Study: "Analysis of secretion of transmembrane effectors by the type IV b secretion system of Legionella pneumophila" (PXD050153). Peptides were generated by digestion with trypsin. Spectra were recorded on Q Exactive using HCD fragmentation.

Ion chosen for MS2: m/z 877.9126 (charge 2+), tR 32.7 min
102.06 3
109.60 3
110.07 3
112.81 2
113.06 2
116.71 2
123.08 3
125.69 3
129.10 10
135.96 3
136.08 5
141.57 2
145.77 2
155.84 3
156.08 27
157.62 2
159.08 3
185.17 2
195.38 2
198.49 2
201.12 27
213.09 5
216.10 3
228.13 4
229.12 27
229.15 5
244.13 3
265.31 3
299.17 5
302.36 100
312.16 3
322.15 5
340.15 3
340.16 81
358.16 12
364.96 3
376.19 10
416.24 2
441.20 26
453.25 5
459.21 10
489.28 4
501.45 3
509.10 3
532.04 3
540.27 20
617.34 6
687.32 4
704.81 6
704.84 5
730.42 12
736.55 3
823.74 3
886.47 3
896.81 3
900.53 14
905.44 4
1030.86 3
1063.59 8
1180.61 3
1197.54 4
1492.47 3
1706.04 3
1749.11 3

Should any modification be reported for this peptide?
None.

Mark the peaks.
156.08  y1
340.16  y3
453.25  y4
905.44  y8
1197.54  y10
229.12  b2
358.16  b3
459.21  b4
687.32  b6
322.15  y3-H2O
340.15  b3-H2O
441.20  b4-H2O
540.27  b5-H2O
201.12  a2
102.06  imm E
110.07  imm H
136.08  imm Y

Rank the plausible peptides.
DIETVEYSTTYIPSH (99%)

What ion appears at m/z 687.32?
What appears at m/z 687.32 is b6, namely the first 6 residues (DIETVE), charge 1+.

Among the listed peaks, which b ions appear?
b2, b3, b4 and b6.